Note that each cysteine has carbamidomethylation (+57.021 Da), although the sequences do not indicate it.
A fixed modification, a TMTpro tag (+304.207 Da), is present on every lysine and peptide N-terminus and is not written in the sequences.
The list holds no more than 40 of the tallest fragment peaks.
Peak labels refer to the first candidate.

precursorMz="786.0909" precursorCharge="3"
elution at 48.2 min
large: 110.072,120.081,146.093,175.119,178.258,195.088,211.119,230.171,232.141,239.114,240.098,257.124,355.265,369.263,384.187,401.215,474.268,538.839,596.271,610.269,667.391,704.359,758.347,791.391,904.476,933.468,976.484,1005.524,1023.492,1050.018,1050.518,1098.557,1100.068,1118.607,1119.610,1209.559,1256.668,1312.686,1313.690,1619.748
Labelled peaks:
175.119,y1
401.215,y3
1023.492,y8
1209.559,y10
1619.748,y14
369.263,b1++
538.839,b4++
667.391,b7++
384.187,y3-NH3
596.271,y10-H2O++
257.124,NAA internal
Candidate: KPQNAADSYSWVPER (0.90)
Mods: only the fixed ones
Error: +1.7 ppm
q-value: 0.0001
Neutral mass: 2355.251 Da
Order taken from the database: P2-N4, A6-D7, S8-V12, P13-E14

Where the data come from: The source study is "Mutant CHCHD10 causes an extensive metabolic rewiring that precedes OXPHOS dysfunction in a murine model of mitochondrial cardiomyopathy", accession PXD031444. Sample source (organism): Mus musculus. Experimental condition: material: heart. Enzyme: trypsin. How were the spectra acquired? On Orbitrap Fusion Lumos, using HCD.